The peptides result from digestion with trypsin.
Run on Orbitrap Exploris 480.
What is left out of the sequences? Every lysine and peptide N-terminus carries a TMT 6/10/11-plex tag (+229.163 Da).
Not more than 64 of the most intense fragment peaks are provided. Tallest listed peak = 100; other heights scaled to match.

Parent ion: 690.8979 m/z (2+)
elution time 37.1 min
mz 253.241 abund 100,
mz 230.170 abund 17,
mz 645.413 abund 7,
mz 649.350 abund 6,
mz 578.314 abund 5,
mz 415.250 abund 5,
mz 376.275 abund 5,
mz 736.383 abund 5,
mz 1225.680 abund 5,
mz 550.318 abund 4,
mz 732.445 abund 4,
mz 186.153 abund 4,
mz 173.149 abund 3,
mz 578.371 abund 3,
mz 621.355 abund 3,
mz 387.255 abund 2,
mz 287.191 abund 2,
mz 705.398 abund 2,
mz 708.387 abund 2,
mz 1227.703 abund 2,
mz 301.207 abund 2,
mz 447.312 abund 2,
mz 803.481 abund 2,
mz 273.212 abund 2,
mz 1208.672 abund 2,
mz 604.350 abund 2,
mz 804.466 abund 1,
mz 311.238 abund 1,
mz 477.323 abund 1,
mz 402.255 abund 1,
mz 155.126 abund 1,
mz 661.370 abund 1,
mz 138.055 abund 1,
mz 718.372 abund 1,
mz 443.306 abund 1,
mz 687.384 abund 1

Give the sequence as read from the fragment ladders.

The 2+ precursor at m/z 690.8979 corresponds to a neutral mass of 1379.781 Da.

The y series is read from the C-terminus and starts from water plus a proton (19.018):
y1 376.275: +357.257 = K(+229.16)
y2 447.312: +71.037 = A
y4 645.413: +198.101 = a gap that fits P + T (order open)
y5 732.445: +87.032 = S
y6 803.481: +71.036 = A
Remaining mass between the last y ion and MH+: 577.31 = a stretch of undetermined residues

b ions: N-terminus first, starting mass one proton (1.007):
b1 287.191: +286.184 = G with the terminal +229.16
b2 415.250: +128.059 = Q
b3 578.314: +163.064 = Y
b4 649.350: +71.036 = A
b5 736.383: +87.033 = S

Together the steps give GQYAS[198.101 Da]AK, with each open stretch written as its mass.

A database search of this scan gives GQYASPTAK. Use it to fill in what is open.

PT accounts for the 198.101 gap (calc. 198.100).
Whole peptide: calculated 1379.781 Da, measured 1379.781.

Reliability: high
Annotated peaks: 230.170 tag ion | 287.191 b1 | 376.275 y1 | 387.255 a2 | 415.250 b2 | 447.312 y2 | 550.318 a3 | 578.314 b3 | 621.355 a4 | 645.413 y4 | 649.350 b4 | 708.387 a5 | 718.372 b5-H2O | 732.445 y5 | 736.383 b5 | 803.481 y6